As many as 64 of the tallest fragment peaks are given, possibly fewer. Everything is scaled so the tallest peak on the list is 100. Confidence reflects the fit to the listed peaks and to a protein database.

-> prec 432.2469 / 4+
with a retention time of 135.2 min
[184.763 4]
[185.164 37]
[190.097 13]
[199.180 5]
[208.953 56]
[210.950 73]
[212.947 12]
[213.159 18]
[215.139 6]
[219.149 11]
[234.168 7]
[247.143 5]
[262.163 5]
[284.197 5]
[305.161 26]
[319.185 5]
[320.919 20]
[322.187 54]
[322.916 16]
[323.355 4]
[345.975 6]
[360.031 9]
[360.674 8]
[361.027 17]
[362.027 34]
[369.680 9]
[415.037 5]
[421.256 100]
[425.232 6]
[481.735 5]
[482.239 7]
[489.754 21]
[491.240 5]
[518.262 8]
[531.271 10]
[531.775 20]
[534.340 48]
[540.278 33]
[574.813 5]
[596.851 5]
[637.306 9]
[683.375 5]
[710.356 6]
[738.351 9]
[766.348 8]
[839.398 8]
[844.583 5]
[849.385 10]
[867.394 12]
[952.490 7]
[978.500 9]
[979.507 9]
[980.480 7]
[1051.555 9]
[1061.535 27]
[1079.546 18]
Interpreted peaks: 322.19 (y_2 +FR) | 421.26 (y_3 +V) | 534.34 (y_4 +I) | 213.16 (b_2 +VL) | 425.23 (b_7 2+) | 978.50 (b_8 +E) | 489.75 (b_8 2+) | 1079.55 (b_9 +T) | 540.28 (b_9 2+) | 305.16 (y_2-NH3) | 1061.54 (b_9-H2O) | 531.27 (b_9-H2O 2+) | 185.16 (a_2) | 1051.56 (a_9) | 215.14 (TI internal) | 219.15 (VF-CO internal) | 247.14 (VF internal) | 979.51 (b_8 13C)
Sequences that fit:
1. VLEHVRDETIIVFR, probability 0.99
Modified residues: none
Calculated monoisotopic mass: 1724.9574 Da
Precursor mass error: +0.7 ppm
Bonds covered: 7 of 13
From protein: Large ribosomal subunit protein bL21 (rplU, Q8KCB8)
Position in protein: 57-70
Species: Chlorobaculum tepidum
Measured neutral mass: 1724.958 Da

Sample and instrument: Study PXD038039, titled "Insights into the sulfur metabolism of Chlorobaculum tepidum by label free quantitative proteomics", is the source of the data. Species sampled: Chlorobaculum tepidum TLS. Recorded for this sample: material: whole cell lysate; time: 40 hours post incubation. Enzyme: trypsin. Ion dissociation was performed by HCD.